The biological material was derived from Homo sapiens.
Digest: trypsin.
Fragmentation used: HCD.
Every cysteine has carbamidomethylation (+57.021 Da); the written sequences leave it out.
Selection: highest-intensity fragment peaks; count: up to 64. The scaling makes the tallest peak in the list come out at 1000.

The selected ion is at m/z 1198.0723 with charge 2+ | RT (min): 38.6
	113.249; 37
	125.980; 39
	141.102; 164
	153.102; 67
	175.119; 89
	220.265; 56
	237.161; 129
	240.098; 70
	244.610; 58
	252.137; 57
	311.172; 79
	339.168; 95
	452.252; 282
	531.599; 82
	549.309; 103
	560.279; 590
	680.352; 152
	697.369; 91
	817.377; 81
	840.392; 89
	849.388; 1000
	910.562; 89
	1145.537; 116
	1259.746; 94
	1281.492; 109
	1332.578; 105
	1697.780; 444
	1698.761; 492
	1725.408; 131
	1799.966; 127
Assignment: [Acetyl]-VLSQPMPPTAGEAEQAADQQER
ID confidence: 0.60
Other possibilities: anything else [0.40]
What each peak is:
y1: 175.119
y4: 560.279
y7: 817.377
y10: 1145.537
y16: 1697.780
y16++: 849.388
y16-H2O++: 840.392
b2-H2O: 237.161
b4-H2O: 452.252
b5-H2O: 549.309
b6-H2O: 680.352